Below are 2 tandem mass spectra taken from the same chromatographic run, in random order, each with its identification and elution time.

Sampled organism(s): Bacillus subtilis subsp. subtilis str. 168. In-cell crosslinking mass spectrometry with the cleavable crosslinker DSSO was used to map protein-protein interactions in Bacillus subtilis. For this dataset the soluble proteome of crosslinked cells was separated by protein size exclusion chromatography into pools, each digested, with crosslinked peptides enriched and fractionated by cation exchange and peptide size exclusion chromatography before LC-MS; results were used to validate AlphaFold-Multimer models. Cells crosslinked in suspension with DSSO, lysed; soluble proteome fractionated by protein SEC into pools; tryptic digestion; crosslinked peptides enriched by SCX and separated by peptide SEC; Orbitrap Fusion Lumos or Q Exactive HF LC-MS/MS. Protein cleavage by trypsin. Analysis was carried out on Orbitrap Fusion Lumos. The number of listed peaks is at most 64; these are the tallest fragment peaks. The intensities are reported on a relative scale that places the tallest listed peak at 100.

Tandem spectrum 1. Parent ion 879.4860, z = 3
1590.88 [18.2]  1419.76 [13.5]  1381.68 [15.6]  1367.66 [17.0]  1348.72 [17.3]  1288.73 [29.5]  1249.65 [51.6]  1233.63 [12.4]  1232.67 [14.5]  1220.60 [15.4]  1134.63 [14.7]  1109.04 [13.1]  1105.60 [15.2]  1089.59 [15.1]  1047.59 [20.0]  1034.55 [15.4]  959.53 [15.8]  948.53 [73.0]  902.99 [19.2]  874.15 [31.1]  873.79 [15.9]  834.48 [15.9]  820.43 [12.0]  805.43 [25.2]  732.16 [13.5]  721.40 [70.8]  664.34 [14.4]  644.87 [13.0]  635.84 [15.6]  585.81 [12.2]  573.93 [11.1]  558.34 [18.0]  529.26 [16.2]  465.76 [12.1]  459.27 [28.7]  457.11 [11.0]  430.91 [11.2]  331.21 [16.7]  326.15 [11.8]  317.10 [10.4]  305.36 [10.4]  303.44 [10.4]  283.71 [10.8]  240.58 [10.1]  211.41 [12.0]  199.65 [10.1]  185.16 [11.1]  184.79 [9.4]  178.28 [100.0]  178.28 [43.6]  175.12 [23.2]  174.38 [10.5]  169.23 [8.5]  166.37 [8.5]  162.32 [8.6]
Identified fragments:
y1 +R: 175.12
y3 +GV: 331.21
y4 +Q: 459.27
y5 +V: 558.34
y6 +Y: 721.40
y7 +I: 834.48
y8 +N: 948.53
y10 +SV: 1134.63
y11 +D: 1249.65
y12 +V: 1348.72
y13 +A: 1419.76
b9: 1047.59
b12 +GLA: 1288.73
b12²⁺: 644.87
b20²⁺: 1089.59
Best match: VKYTVNQTIGLAVDSVNIYVQGVR (0.99)
Eluted at 76.7 min

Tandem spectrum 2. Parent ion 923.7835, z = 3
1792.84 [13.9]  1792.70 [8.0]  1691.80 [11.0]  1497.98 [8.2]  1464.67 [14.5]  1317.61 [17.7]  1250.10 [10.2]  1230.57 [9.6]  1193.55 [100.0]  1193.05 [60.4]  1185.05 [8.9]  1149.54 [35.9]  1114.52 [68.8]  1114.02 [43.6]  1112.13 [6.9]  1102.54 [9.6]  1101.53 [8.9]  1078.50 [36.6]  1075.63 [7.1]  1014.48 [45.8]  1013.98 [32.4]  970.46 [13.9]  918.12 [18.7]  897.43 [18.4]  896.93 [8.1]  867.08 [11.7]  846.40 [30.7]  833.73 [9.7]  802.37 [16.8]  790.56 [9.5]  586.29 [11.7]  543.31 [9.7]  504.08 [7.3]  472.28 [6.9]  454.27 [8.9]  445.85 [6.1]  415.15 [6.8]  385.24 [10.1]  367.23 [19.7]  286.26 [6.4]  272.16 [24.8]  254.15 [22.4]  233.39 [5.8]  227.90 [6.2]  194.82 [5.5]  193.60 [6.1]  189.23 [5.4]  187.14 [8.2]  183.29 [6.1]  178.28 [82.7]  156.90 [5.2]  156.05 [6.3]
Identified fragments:
y6: 586.29
y8 +TD: 802.37
y10 +WL: 1101.53
y11 +E: 1230.57
y12 +S: 1317.61
y13 +F: 1464.67
y16 +GGL: 1691.80
y16²⁺: 846.40
y17 +T: 1792.84
y17²⁺: 896.93
y18²⁺ +F: 970.46
y19²⁺ +S: 1013.98
y20²⁺ +E: 1078.50
y21²⁺ +A: 1114.02
y22²⁺ +A: 1149.54
y23²⁺ +S: 1193.05
y25³⁺ +TI: 867.08
b3 +GIT: 272.16
b4 +I: 385.24
b5 +S: 472.28
b6 +A: 543.31
b3-H2O: 254.15
b4-H2O: 367.23
b5-H2O: 454.27
precursor-NH3³⁺: 918.12
y19²⁺ 13C: 1014.48
y10 13C: 1102.54
y21²⁺ 13C: 1114.52
y23²⁺ 13C: 1193.55
Best match: GITISAAESFTGGLFSEWLTDHSGASK (0.99)
Eluted at 92.1 min